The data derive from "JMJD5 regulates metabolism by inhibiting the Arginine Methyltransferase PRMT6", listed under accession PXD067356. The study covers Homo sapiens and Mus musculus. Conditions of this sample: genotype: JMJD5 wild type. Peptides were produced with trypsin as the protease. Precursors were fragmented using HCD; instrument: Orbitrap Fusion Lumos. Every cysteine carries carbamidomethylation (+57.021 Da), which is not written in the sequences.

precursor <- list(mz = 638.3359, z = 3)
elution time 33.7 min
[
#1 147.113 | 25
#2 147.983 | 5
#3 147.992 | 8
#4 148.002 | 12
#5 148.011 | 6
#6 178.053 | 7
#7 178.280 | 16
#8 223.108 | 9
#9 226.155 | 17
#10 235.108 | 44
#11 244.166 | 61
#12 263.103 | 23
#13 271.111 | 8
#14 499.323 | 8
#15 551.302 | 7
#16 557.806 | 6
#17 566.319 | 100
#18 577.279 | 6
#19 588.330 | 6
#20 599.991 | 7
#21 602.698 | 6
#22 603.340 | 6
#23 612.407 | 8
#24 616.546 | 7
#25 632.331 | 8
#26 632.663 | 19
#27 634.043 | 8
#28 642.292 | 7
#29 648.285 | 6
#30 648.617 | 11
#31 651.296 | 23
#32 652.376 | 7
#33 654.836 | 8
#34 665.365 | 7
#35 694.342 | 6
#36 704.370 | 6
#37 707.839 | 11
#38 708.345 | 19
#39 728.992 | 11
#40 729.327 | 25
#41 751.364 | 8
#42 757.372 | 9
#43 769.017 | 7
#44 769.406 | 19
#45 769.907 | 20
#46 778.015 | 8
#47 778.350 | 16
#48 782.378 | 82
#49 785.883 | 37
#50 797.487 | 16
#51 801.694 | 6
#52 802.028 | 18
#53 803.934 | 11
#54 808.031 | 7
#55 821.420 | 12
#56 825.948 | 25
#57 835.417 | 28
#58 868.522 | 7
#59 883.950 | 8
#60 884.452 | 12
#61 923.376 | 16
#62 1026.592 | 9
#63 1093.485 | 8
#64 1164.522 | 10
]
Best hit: DFLTDRSNQSHLVGVPK - 99%
Molecular formula: C83H133N25O27 | Precursor error: +2.9 ppm | Share of listed intensity explained: 45% | Backbone bonds with an ion: 10 of 16 | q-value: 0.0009 | Measured neutral mass: 1911.986 Da | Stretches of unproven order: T4-S10
Fragment annotation:
[
#1 147.113 | 25 y1
#2 147.983 | 5 ?
#3 147.992 | 8 ?
#4 148.002 | 12 ?
#5 148.011 | 6 ?
#6 178.053 | 7 ?
#7 178.280 | 16 ?
#8 223.108 | 9 ?
#9 226.155 | 17 y2-H2O
#10 235.108 | 44 a2
#11 244.166 | 61 y2
#12 263.103 | 23 b2
#13 271.111 | 8 ?
#14 499.323 | 8 y5
#15 551.302 | 7 ?
#16 557.806 | 6 ?
#17 566.319 | 100 ?
#18 577.279 | 6 ?
#19 588.330 | 6 ?
#20 599.991 | 7 y16(3+)
#21 602.698 | 6 ?
#22 603.340 | 6 ?
#23 612.407 | 8 y6
#24 616.546 | 7 ?
#25 632.331 | 8 parent-H2O(3+)
#26 632.663 | 19 parent-NH3(3+)
#27 634.043 | 8 ?
#28 642.292 | 7 b11-H2O(2+)
#29 648.285 | 6 ?
#30 648.617 | 11 ?
#31 651.296 | 23 b11(2+)
#32 652.376 | 7 ?
#33 654.836 | 8 ?
#34 665.365 | 7 ?
#35 694.342 | 6 ?
#36 704.370 | 6 ?
#37 707.839 | 11 b12(2+)
#38 708.345 | 19 b12(2+) iso1
#39 728.992 | 11 ?
#40 729.327 | 25 ?
#41 751.364 | 8 ?
#42 757.372 | 9 b13(2+)
#43 769.017 | 7 ?
#44 769.406 | 19 y14(2+)
#45 769.907 | 20 y14(2+) iso1
#46 778.015 | 8 ?
#47 778.350 | 16 ?
#48 782.378 | 82 ?
#49 785.883 | 37 b14(2+)
#50 797.487 | 16 ?
#51 801.694 | 6 ?
#52 802.028 | 18 ?
#53 803.934 | 11 ?
#54 808.031 | 7 ?
#55 821.420 | 12 ?
#56 825.948 | 25 y15(2+)
#57 835.417 | 28 b15(2+)
#58 868.522 | 7 ?
#59 883.950 | 8 b16(2+)
#60 884.452 | 12 b16(2+) iso1
#61 923.376 | 16 ?
#62 1026.592 | 9 ?
#63 1093.485 | 8 ?
#64 1164.522 | 10 b10
]